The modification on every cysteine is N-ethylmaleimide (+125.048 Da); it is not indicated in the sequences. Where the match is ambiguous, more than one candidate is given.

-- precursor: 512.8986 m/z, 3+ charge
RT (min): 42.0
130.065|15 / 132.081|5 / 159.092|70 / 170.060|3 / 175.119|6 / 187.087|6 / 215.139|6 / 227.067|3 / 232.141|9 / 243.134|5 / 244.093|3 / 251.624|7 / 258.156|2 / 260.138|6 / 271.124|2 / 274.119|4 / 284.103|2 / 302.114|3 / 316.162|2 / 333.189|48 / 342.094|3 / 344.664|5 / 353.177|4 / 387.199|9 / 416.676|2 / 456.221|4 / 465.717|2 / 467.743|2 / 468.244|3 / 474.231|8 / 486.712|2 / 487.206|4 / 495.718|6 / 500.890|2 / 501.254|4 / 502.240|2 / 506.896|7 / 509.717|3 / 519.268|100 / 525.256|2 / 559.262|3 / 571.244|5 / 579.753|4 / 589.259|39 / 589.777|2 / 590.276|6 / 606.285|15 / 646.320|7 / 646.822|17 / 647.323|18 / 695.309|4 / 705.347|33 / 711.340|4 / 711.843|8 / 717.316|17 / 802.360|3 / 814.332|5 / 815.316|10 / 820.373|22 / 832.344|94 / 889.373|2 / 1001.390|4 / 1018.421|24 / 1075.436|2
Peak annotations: y1+ at 175.119, y2+ at 232.141, y3+ at 333.189, y4+ at 519.268, y4++ at 260.138, y5+ at 705.347, y5++ at 353.177, y6+ at 820.373, b2+ at 258.156, b3+ at 387.199, b4+ at 474.231, b5+ at 589.259, b6+ at 717.316, b7+ at 832.344, b7++ at 416.676, b8+ at 1018.421, b8++ at 509.717, y3-NH3+ at 316.162, y4-H2O+ at 501.254, y4-NH3+ at 502.240, y4-NH3++ at 251.624, y5-NH3++ at 344.664, y6-H2O+ at 802.360, y7-H2O++ at 465.717, b4-H2O+ at 456.221, b5-H2O+ at 571.244, b7-H2O+ at 814.332, b7-NH3+ at 815.316, b8-NH3+ at 1001.390, parent-H2O+++ at 506.896, internal-DQ at 244.093, internal-DW-CO at 274.119, internal-DW at 302.114, immonium W at 159.092
Possible peptides: {"RTESDQDWWTGR": "99%"}
Mods: none
Elemental formula: C65H93N21O23
Calculated mass: 1535.6753 Da
Error: -0.9 ppm
Intensity explained: 78%
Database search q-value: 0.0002
Order not fixed by the main ion series: R1-T2

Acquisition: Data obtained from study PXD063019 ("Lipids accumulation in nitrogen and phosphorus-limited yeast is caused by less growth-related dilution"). The study covers Yarrowia lipolytica and Rhodotorula toruloides. Sample details: strain: IFO0880; material: cells; method: label-free data-dependent acquisition, Orbitrap Fusion Lumos. Proteins were proteolysed with trypsin. The experiment used HCD for fragmentation.